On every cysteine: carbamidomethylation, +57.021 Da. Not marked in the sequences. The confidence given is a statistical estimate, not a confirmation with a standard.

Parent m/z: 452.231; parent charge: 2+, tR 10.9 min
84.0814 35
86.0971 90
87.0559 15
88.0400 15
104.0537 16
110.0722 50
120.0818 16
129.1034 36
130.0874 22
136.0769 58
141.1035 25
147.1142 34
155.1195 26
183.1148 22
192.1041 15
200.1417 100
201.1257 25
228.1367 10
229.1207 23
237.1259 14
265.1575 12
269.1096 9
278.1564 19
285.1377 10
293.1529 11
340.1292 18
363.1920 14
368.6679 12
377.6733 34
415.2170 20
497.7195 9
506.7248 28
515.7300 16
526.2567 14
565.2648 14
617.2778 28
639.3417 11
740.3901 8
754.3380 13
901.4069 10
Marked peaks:
m/z 147.1142: y1 +K
m/z 363.1920: y3 +SE
m/z 526.2567: y4 +Y
m/z 639.3417: y5 +I
m/z 740.3901: y6 +T
m/z 129.1034: y1-H2O
m/z 130.0874: y1-NH3
m/z 237.1259: a2
m/z 84.0814: K-NH3 immonium
m/z 86.0971: L/I immonium
m/z 136.0769: Y immonium
Best hit: YTIYSEK (almost certain, 99%)
Mods: none
Calculated monoisotopic mass: 902.4385 Da
Share of listed intensity explained: 35%
Cleavages seen: 5 of 6
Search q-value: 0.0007
Protein: Leucine--tRNA ligase, cytoplasmic (CDC60, P26637)
Location: 251-257
Species: Saccharomyces cerevisiae
Order not shown by the fragments: S5-E6

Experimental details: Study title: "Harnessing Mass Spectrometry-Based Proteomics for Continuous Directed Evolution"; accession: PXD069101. Source species: Saccharomyces cerevisiae. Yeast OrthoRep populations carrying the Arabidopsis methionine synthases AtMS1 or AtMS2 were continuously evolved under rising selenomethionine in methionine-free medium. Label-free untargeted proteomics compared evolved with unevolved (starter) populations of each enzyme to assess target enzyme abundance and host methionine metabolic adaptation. Experimental condition: method: nano C18 LC, Orbitrap Fusion DDA, label-free. The sample was digested using trypsin. The peptide ions were fragmented by HCD.